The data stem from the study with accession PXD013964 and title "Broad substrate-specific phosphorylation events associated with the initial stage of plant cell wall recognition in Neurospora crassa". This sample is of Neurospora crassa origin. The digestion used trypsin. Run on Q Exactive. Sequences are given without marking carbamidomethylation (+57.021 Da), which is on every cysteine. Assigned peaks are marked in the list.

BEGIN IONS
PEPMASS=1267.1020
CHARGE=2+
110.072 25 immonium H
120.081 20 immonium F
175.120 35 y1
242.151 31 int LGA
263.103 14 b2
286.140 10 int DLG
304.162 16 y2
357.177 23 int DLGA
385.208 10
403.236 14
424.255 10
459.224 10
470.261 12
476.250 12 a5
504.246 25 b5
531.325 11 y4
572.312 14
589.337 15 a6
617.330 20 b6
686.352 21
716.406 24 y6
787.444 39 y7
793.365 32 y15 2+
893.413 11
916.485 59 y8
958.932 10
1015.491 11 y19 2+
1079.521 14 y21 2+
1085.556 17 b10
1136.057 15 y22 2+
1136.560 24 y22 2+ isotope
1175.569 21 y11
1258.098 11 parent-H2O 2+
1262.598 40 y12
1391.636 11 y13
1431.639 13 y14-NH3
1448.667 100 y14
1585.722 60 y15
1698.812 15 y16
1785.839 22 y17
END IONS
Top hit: FDLGALMSLHGESGSDEAGQKVER (almost certain)
Mods: none; Precursor mass error: -0.8 ppm; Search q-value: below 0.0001; Protein's organism: Neurospora crassa; Order not shown by the fragments: F1-D2, G4-A5, G14-D16, G19-Q20, K21-V22